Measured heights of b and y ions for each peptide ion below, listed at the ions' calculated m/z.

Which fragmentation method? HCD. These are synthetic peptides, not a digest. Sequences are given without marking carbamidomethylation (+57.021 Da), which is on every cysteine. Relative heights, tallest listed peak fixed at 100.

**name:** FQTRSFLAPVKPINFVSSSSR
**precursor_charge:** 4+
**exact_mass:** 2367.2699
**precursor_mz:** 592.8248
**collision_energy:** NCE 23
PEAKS
- 175.119(1) "y(1)"
- 262.127(5) "y(5)++"
- 262.151(1) "y(2)"
- 267.145(1) "b(4)++"
- 276.134(5) "b(2)"
- 311.661(3) "y(6)++"
- 349.183(5) "y(3)"
- 384.195(3) "b(6)++"
- 385.196(1) "y(7)++"
- 436.215(12) "y(4)"
- 440.737(10) "b(7)++"
- 473.265(27) "y(13)+++"
- 476.256(17) "b(8)++"
- 496.944(2) "y(14)+++"
- 523.247(100) "y(5)"
- 524.782(1) "b(9)++"
- 533.283(1) "b(4)"
- 533.972(4) "b(14)+++"
- 534.638(1) "y(15)+++"
- 547.285(1) "y(10)++"
- 574.317(3) "b(10)++"
- 582.995(8) "b(15)+++"
- 583.661(5) "y(16)+++"
- 611.333(3) "y(11)++"
- 616.017(3) "b(16)+++"
- 620.315(1) "b(5)"
- 622.315(11) "y(6)"
- 645.028(3) "b(17)+++"
- 660.867(3) "y(12)++"
- 664.706(1) "y(18)+++"
- 698.388(18) "y(19)+++"
- 709.394(73) "y(13)++"
- 741.074(2) "y(20)+++"
- 743.432(2) "b(13)++"
- 744.912(20) "y(14)++"
- 767.383(6) "b(6)"
- 769.384(3) "y(7)"
- 800.454(36) "b(14)++"
- 801.454(15) "y(15)++"
- 873.988(38) "b(15)++"
- 874.988(17) "y(16)++"
- 880.468(12) "b(7)"
- 923.522(3) "b(16)++"
- 951.505(25) "b(8)"
- 1093.564(6) "y(10)"
- 1147.626(2) "b(10)"

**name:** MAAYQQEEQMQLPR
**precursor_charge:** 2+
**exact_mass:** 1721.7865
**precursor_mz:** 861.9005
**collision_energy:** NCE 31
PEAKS
- 175.119(14) "y(1)"
- 203.085(53) "b(2)"
- 272.172(93) "y(2)"
- 274.122(100) "b(3)"
- 385.256(40) "y(3)"
- 437.185(10) "b(4)"
- 513.314(23) "y(4)"
- 565.244(7) "b(5)"
- 644.355(31) "y(5)"
- 772.413(33) "y(6)"
- 901.456(48) "y(7)"
- 1030.499(72) "y(8)"
- 1158.557(74) "y(9)"
- 1286.616(44) "y(10)"
- 1449.679(11) "y(11)"
- 1520.716(6) "y(12)"

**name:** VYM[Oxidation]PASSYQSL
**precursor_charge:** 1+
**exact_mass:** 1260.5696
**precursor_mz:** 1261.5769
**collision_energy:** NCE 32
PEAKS
- 132.102(4) "y(1)"
- 263.139(41) "b(2)"
- 347.193(11) "y(3)"
- 410.174(100) "b(3)"
- 507.227(7) "b(4)"
- 510.256(4) "y(4)"
- 578.264(17) "b(5)"
- 665.296(9) "b(6)"
- 684.320(4) "y(6)"
- 752.328(9) "b(7)"
- 852.410(86) "y(8)"
- 915.392(4) "b(8)"
- 999.445(3) "y(9)"

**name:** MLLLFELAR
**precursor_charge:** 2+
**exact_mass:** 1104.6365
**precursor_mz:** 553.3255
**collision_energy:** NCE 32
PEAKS
- 175.119(8) "y(1)"
- 245.132(79) "b(2)"
- 246.156(4) "y(2)"
- 318.179(2) "y(5)++"
- 358.216(31) "b(3)"
- 359.240(11) "y(3)"
- 374.721(1) "y(6)++"
- 431.263(1) "y(7)++"
- 471.300(1) "b(4)"
- 488.283(18) "y(4)"
- 635.351(91) "y(5)"
- 747.411(1) "b(6)"
- 748.435(83) "y(6)"
- 861.519(100) "y(7)"
- 974.603(16) "y(8)"

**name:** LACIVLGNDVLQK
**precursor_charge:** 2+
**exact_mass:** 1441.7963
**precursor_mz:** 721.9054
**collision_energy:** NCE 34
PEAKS
- 147.113(45) "y(1)"
- 185.128(24) "b(2)"
- 275.171(16) "y(2)"
- 345.159(100) "b(3)"
- 388.255(19) "y(3)"
- 458.243(21) "b(4)"
- 487.324(8) "y(4)"
- 557.312(17) "b(5)"
- 602.351(12) "y(5)"
- 716.394(15) "y(6)"
- 773.415(75) "y(7)"
- 886.499(73) "y(8)"
- 985.568(56) "y(9)"
- 1098.652(18) "y(10)"

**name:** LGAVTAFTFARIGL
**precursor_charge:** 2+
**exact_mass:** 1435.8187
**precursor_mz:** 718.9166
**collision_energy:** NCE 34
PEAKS
- 132.102(2) "y(1)"
- 171.113(53) "b(2)"
- 189.123(2) "y(2)"
- 242.150(99) "b(3)"
- 302.207(2) "y(3)"
- 341.218(8) "b(4)"
- 442.266(4) "b(5)"
- 458.309(10) "y(4)"
- 462.769(1) "y(8)++"
- 513.303(5) "b(6)"
- 529.346(14) "y(5)"
- 624.859(1) "b(12)++"
- 653.369(1) "b(13)++"
- 660.372(1) "b(7)"
- 676.414(25) "y(6)"
- 777.462(50) "y(7)"
- 908.488(2) "b(9)"
- 924.530(77) "y(8)"
- 995.567(58) "y(9)"
- 1096.615(100) "y(10)"
- 1135.626(3) "b(11)"
- 1195.683(10) "y(11)"
- 1266.720(3) "y(12)"
- 1323.742(6) "y(13)"

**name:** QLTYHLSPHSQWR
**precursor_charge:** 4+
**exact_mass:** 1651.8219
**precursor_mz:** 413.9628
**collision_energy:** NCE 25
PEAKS
- 175.119(5) "y(1)"
- 242.150(2) "b(2)"
- 288.648(5) "y(4)++"
- 357.178(19) "y(5)++"
- 361.198(10) "y(2)"
- 383.197(64) "y(9)+++"
- 405.704(50) "y(6)++"
- 431.551(4) "b(11)+++"
- 437.551(55) "y(10)+++"
- 449.220(23) "y(7)++"
- 471.234(100) "y(11)+++"
- 489.257(14) "y(3)"
- 505.762(35) "y(8)++"
- 506.261(13) "b(4)"
- 508.928(13) "y(12)+++"
- 574.291(41) "y(9)++"
- 576.289(51) "y(4)"
- 655.823(9) "y(10)++"
- 713.348(4) "y(5)"
- 810.401(8) "y(6)"
- 897.433(10) "y(7)"

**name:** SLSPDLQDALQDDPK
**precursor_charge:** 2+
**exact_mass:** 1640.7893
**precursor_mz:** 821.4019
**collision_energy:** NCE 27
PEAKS
- 147.113(1) "y(1)"
- 201.123(20) "b(2)"
- 244.166(45) "y(2)"
- 288.155(12) "b(3)"
- 359.193(4) "y(3)"
- 385.208(2) "b(4)"
- 474.219(4) "y(4)"
- 500.235(1) "b(5)"
- 515.246(1) "y(9)++"
- 571.788(2) "y(10)++"
- 602.278(7) "y(5)"
- 613.319(3) "b(6)"
- 629.302(1) "y(11)++"
- 677.828(100) "y(12)++"
- 715.362(7) "y(6)"
- 721.344(54) "y(13)++"
- 741.378(1) "b(7)"
- 777.886(1) "y(14)++"
- 786.399(9) "y(7)"
- 856.405(1) "b(8)"
- 901.426(21) "y(8)"
- 927.442(1) "b(9)"
- 1029.485(18) "y(9)"
- 1040.526(1) "b(10)"
- 1142.569(9) "y(10)"
- 1168.584(1) "b(11)"
- 1257.596(7) "y(11)"
- 1283.611(1) "b(12)"
- 1354.649(21) "y(12)"
- 1398.638(2) "b(13)"
- 1441.681(7) "y(13)"

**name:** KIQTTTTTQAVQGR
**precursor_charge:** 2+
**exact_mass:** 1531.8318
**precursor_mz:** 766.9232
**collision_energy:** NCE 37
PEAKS
- 175.119(12) "y(1)"
- 232.140(14) "y(2)"
- 242.186(12) "b(2)"
- 360.199(21) "y(3)"
- 370.245(13) "b(3)"
- 459.267(14) "y(4)"
- 471.293(5) "b(4)"
- 530.305(22) "y(5)"
- 572.340(3) "b(5)"
- 658.363(23) "y(6)"
- 673.388(1) "b(6)"
- 759.411(41) "y(7)"
- 860.458(49) "y(8)"
- 961.506(69) "y(9)"
- 1062.554(77) "y(10)"
- 1074.579(2) "b(10)"
- 1163.601(100) "y(11)"
- 1291.660(82) "y(12)"
- 1404.744(30) "y(13)"

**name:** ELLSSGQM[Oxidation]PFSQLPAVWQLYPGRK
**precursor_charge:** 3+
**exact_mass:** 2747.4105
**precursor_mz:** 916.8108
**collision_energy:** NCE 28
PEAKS
- 243.134(54) "b(2)"
- 356.218(19) "b(3)"
- 443.250(21) "b(4)"
- 457.288(84) "y(4)"
- 524.290(23) "y(8)++"
- 609.343(17) "y(10)++"
- 620.352(54) "y(5)"
- 657.870(45) "y(11)++"
- 733.436(38) "y(6)"
- 861.494(27) "y(7)"
- 895.491(27) "y(15)++"
- 944.017(95) "y(16)++"
- 1017.535(36) "y(17)++"
- 1047.573(46) "y(8)"
- 1110.075(38) "y(19)++"
- 1153.591(41) "y(20)++"
- 1197.107(28) "y(21)++"
- 1301.660(21) "b(23)++"
- 1314.732(100) "y(11)"
- 1427.816(19) "y(12)"